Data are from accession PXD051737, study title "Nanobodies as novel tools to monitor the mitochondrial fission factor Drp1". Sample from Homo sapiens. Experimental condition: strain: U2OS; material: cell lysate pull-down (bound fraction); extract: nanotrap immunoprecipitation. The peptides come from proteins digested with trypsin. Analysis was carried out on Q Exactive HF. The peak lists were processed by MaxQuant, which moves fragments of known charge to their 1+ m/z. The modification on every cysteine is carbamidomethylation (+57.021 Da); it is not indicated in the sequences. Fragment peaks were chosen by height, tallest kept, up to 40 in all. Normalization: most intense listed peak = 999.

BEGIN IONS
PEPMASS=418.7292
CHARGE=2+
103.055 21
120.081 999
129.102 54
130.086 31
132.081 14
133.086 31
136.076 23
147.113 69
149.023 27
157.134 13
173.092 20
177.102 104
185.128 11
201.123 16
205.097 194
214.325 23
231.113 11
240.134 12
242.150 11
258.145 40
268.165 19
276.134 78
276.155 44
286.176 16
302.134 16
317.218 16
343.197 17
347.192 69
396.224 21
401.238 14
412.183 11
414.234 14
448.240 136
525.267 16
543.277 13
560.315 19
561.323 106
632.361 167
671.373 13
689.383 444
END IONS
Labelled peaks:
m/z 147.113: y1
m/z 276.155: y2
m/z 347.192: y3
m/z 448.240: y4
m/z 561.323: y5
m/z 632.361: y6
m/z 689.383: y7
m/z 205.097: b2
m/z 276.134: b3
m/z 129.102: y1-18
m/z 130.086: y1-17
m/z 258.145: y2-18
m/z 671.373: y7-18
m/z 177.102: a2
m/z 157.134: internal-AL-28
m/z 173.092: internal-TA
m/z 185.128: internal-AL
m/z 242.150: internal-GAL
m/z 268.165: internal-ALT-18
m/z 286.176: internal-ALT
m/z 302.134: internal-TAE
m/z 343.197: internal-GALT
m/z 120.081: Imm-F
Best candidate: FGALTAEK
Confidence: 99%
Could also be: -
Modifications: none | Theoretical neutral mass: 835.4440 Da | Intensity explained: 90% | Bonds covered: 7 of 7 | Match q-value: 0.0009 | Taxon: Homo sapiens | Measured neutral mass: 835.444 Da